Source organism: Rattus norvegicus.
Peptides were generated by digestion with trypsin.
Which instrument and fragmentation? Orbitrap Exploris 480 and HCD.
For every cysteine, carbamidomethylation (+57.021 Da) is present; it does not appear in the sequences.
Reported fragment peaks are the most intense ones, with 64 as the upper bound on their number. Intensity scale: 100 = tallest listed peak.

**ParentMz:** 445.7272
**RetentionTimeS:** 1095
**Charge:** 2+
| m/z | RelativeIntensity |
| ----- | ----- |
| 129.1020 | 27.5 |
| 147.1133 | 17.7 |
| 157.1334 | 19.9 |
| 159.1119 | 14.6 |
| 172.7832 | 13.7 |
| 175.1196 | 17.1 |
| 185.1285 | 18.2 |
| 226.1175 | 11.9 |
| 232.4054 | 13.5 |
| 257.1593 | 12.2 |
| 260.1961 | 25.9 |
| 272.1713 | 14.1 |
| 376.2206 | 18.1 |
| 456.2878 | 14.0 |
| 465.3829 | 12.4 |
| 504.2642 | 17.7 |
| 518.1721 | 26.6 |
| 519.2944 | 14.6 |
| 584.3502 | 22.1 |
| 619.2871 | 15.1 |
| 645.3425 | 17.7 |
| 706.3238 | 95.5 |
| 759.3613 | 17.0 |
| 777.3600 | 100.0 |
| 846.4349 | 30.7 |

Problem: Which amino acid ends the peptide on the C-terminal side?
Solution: Lysine (K).

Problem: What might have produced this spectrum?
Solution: IASDEDLK (prob. 0.99)

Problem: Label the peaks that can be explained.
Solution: 147.1133 -> y1 | 260.1961 -> y2 | 504.2642 -> y4 | 619.2871 -> y5 | 706.3238 -> y6 | 777.3600 -> y7 | 185.1285 -> b2 | 129.1020 -> y1-H2O | 157.1334 -> a2

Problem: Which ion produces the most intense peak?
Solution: The annotation at m/z 777.3600 is y7, which stands for the last 7 residues (ASDEDLK), charge 1+.